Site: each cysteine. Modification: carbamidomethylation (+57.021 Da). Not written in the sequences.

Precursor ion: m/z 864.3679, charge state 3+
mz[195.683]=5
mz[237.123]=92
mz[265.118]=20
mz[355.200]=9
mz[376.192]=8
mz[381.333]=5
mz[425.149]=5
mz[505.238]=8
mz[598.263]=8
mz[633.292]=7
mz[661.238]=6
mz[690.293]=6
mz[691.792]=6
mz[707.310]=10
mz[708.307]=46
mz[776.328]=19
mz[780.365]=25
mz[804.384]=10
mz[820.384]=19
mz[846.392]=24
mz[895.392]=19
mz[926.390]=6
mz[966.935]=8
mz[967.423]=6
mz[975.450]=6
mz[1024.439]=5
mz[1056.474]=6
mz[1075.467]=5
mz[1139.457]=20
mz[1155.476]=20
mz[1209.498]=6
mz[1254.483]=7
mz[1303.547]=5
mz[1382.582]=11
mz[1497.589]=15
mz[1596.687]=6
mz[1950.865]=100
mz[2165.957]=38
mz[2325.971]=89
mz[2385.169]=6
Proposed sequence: TYCSEPEKVDKDN[Deamidated]EDFQESNR, firm, 99%
Molecular formula: C106H159N29O45S | Share of listed intensity explained: 59% | Backbone bonds with an ion: 14 of 20 | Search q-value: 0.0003 | Taxon: Homo sapiens | Measured neutral mass: 2590.082 Da | Order taken from the database: T1-Y2, S4-E5, P6-K8, S19-R21
Assignments: a2 at 237.12; b2 at 265.12; PEK internal at 355.20; y3 at 376.19; b3 at 425.15; y4 at 505.24; y5 at 633.29; y11(2+) at 691.79; y19(3+) at 776.33; y6 at 780.37; y7 at 895.39; y16-H2O(2+) at 966.94; y16-NH3(2+) at 967.42; y8 at 1024.44; y18-NH3(2+) at 1075.47; y9 at 1139.46; y19-NH3(2+) at 1155.48; b10 at 1209.50; y10 at 1254.48; y11 at 1382.58; y12 at 1497.59; y13 at 1596.69; y16 at 1950.87

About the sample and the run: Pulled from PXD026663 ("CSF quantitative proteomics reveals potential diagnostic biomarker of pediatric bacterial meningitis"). Species of origin: Homo sapiens. Recorded for this sample: material: cerebrospinal fluid. The digesting enzyme was trypsin. The measurements were made on Q Exactive. Where isotope peaks gave a fragment's charge, it was converted to its singly charged m/z.